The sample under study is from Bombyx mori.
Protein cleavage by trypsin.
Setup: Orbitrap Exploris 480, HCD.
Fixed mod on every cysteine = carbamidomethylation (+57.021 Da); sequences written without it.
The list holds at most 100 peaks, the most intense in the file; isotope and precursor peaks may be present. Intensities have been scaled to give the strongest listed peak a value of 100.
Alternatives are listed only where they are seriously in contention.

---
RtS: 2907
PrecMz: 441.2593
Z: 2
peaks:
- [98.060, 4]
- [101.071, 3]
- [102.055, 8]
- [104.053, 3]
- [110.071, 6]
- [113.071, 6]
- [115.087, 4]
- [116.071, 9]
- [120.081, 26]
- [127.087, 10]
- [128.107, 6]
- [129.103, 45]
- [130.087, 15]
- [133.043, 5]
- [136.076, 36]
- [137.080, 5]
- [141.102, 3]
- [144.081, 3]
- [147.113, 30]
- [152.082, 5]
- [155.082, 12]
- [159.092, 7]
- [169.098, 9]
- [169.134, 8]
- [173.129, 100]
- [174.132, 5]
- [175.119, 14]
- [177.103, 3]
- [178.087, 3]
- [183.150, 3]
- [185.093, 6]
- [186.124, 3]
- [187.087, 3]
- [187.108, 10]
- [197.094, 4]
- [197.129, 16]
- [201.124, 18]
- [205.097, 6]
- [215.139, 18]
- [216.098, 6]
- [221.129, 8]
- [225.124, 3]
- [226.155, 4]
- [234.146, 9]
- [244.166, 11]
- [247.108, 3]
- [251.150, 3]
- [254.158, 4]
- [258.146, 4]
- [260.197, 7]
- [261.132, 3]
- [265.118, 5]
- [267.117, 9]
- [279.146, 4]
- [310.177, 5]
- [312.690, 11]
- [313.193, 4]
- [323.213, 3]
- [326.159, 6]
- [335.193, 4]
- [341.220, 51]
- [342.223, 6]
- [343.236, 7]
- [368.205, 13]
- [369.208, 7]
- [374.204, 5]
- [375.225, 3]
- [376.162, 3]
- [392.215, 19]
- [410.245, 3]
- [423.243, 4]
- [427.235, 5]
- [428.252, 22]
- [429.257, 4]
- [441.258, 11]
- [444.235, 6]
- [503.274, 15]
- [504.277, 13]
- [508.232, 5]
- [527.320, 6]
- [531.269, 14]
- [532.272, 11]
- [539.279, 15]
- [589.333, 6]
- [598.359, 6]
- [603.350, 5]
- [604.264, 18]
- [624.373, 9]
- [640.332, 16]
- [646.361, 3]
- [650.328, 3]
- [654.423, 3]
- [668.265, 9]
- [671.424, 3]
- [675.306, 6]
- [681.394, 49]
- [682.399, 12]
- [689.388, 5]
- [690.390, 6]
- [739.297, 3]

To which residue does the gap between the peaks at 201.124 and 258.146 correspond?
The residue mass of glycine (G) is 57.021, which matches the gap of 57.022.

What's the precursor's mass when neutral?
880.504 Da, which is the difference m/z − 1.00728 multiplied by 2.

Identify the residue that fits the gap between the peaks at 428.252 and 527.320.
A residue mass of 99.068, that of valine (V), matches the observed gap of 99.068.

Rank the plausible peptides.
SLGPVSPPK
Confidence: high

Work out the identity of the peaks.
  173.129 a2
  341.220 y3
  681.394 y7
  129.103 y1-H2O
  147.113 y1
  428.252 y4
  201.124 b2
  130.087 y1-NH3
  682.399 y7 isotope
  441.258 precursor++
  244.166 y2
  312.690 y6++
  624.373 y6
  527.320 y5
  342.223 y3 isotope
  174.132 a2 isotope
  226.155 y2-H2O
  258.146 b3
  429.257 y4 isotope
  313.193 y6++ isotope
  410.245 y4-H2O
Probably co-isolated: RPNYVTNVDLK (3+), giving y2 260.197, b3 368.205, y3 375.225, b4 531.269, y6 689.388